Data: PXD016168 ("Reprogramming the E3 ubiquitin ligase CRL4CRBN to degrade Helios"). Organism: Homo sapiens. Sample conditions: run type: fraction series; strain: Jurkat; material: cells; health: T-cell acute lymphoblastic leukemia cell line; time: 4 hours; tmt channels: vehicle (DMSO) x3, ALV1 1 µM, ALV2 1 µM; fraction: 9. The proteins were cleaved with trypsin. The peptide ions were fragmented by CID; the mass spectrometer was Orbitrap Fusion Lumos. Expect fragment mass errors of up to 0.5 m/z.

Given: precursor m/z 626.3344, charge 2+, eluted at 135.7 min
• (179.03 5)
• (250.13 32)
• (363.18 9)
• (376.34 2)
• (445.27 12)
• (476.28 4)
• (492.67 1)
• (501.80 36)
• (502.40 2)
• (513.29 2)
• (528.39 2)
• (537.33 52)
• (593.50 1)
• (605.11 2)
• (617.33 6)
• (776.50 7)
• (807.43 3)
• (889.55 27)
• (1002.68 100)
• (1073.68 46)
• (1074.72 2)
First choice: (tmt)-NTPSFLIAC(cam) (prob. 99%)
Modifications: a TMT 6/10/11-plex tag on the N-terminus and carbamidomethylation on C9; Formula: C53[13C]4H91N12[15N]O16S; Calculated monoisotopic mass: 1250.6532 Da; Cleavages seen: 5 of 8; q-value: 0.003; Source protein: Signal recognition particle receptor subunit beta (SRPRB, Q9Y5M8); Residues: 171-179; Precursor neutral mass: 1250.654 Da; Residues the ladder does not order: N1-T2, P3-F5
Annotated peaks:
179.03,y(1)
250.13,y(2)
363.18,y(3)
476.28,y(4)
807.43,y(7)
445.27,b(2)
776.50,b(5)
889.55,b(6)
1002.68,b(7)
1073.68,b(8)
617.33,precursor-H2O++
1074.72,b(8) M+1